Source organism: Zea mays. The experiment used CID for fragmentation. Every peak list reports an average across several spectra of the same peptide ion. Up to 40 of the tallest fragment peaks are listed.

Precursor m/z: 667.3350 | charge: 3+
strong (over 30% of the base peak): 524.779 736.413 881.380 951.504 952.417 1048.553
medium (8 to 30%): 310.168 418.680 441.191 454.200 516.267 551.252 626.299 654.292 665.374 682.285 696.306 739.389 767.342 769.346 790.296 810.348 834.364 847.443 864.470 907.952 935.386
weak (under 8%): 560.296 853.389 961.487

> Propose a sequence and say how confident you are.
GQDIHMQAAPSQAELLYK
Est. probability: 0.99

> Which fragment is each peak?
310.168 -> y2 | 665.374 -> y5 | 736.413 -> y6 | 864.470 -> y7 | 951.504 -> y8 | 1048.553 -> y9 | 524.779 -> y9^2 | 560.296 -> y10^2 | 907.952 -> y16^2 | 551.252 -> b5 | 682.285 -> b6 | 810.348 -> b7 | 881.380 -> b8 | 441.191 -> b8^2 | 952.417 -> b9 | 847.443 -> y7-17 | 516.267 -> y9-17^2 | 935.386 -> b9-17 | 654.292 -> a6 | 853.389 -> a8 | 626.299 -> int(PSQAEL)

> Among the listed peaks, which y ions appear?
y2, y5, y6, y7, y8, y9, y10 and y16.